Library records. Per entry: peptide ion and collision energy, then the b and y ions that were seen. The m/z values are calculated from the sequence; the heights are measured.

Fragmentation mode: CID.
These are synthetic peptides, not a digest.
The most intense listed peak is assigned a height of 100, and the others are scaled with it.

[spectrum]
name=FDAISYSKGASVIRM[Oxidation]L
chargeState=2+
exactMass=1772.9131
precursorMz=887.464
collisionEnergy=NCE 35
m/z (Th)  abundance  Ion
334.140  13.6  b3
435.238  9.1  y3
548.323  9.1  y4
647.391  4.5  y5
664.356  22.7  y12++
670.348  9.1  b13++
720.898  27.3  y13++
734.423  18.2  y6
748.399  22.7  b14++
756.416  100.0  y14++
805.460  13.6  y7
813.930  9.1  y15++
821.917  13.6  b15++
862.482  68.2  y8
912.446  4.5  b8
969.468  4.5  b9
990.576  18.2  y9
1040.505  9.1  b10
1077.609  36.4  y10
1226.605  4.5  b12
1240.672  13.6  y11
1327.704  27.3  y12
1339.689  9.1  b13

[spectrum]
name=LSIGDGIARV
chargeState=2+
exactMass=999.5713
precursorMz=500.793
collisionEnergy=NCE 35
m/z (Th)  abundance  Ion
201.123  18.0  b2
258.169  3.0  y5++
274.187  12.0  y2
314.207  2.0  b3
345.224  39.0  y3
371.229  7.0  b4
400.735  84.0  y8++
442.253  62.0  b9++
444.251  6.0  y9++
458.309  10.0  y4
486.256  16.0  b5
515.330  41.0  y5
543.277  2.0  b6
630.357  30.0  y6
656.361  8.0  b7
687.378  100.0  y7
727.398  5.0  b8
800.462  51.0  y8
883.500  3.0  b9
887.495  12.0  y9

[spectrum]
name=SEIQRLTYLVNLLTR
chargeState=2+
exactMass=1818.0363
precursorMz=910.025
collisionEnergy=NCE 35
m/z (Th)  abundance  Ion
389.251  2.0  y3
502.335  2.0  y4
552.806  2.0  b9++
602.340  2.0  b10++
614.326  8.0  b5
616.378  8.0  y5
659.362  2.0  b11++
681.417  3.0  y11++
715.446  14.0  y6
727.410  4.0  b6
745.446  3.0  y12++
801.988  100.0  y13++
822.970  1.0  b14++
828.530  17.0  y7
866.509  3.0  y14++
991.521  23.0  b8
1092.641  26.0  y9
1104.605  10.0  b9
1203.673  12.0  b10
1205.725  29.0  y10
1317.716  8.0  b11
1430.800  6.0  b12
1543.884  4.0  b13
1644.932  5.0  b14

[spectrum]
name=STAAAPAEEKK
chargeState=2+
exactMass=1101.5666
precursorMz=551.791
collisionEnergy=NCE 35
m/z (Th)  abundance  Ion
189.087  1.0  b2
260.124  4.0  b3
275.208  8.0  y2
302.669  3.0  y5++
331.161  12.0  b4
351.195  4.0  y6++
386.714  3.0  y7++
402.198  10.0  b5
404.250  9.0  y3
422.232  8.0  y8++
457.751  62.0  y9++
478.738  12.0  b10++
499.251  5.0  b6
508.275  2.0  y10++
533.293  16.0  y4
570.288  1.0  b7
699.331  3.0  b8
701.383  100.0  y6
772.420  33.0  y7
828.373  5.0  b9
843.457  21.0  y8
914.494  16.0  y9
956.468  8.0  b10